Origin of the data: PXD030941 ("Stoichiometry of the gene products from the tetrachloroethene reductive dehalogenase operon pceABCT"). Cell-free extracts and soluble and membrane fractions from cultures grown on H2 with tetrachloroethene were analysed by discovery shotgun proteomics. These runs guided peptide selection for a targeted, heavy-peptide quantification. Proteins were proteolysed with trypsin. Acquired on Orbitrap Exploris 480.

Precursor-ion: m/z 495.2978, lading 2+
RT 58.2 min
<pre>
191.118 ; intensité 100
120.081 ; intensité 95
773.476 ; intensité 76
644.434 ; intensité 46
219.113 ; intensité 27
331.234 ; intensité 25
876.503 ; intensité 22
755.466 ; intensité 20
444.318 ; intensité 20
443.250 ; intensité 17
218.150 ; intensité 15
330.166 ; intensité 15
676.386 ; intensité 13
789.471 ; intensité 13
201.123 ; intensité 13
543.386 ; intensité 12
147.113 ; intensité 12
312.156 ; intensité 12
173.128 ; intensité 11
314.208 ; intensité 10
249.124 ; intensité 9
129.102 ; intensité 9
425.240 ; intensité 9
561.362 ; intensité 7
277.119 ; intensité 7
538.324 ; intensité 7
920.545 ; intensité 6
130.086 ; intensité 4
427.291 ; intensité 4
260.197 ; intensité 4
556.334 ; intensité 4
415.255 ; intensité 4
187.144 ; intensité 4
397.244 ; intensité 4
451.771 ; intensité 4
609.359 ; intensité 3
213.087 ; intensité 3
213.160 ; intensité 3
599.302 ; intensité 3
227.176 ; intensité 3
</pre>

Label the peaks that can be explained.
129.102 y1-H2O; 130.086 y1-NH3; 147.113 y1; 173.128 a2; 201.123 b2; 260.197 y2; 314.208 b3; 561.362 y5; 676.386 y6; 789.471 y7; 876.503 y8

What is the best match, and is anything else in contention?
LSLDTTVLK [very high]

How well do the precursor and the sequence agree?
With a calculated m/z of 495.2975, the error comes to +0.6 ppm.

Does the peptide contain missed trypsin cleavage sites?
No.

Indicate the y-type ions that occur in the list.
y1, y2, y5, y6, y7 and y8.

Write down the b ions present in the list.
b2 and b3.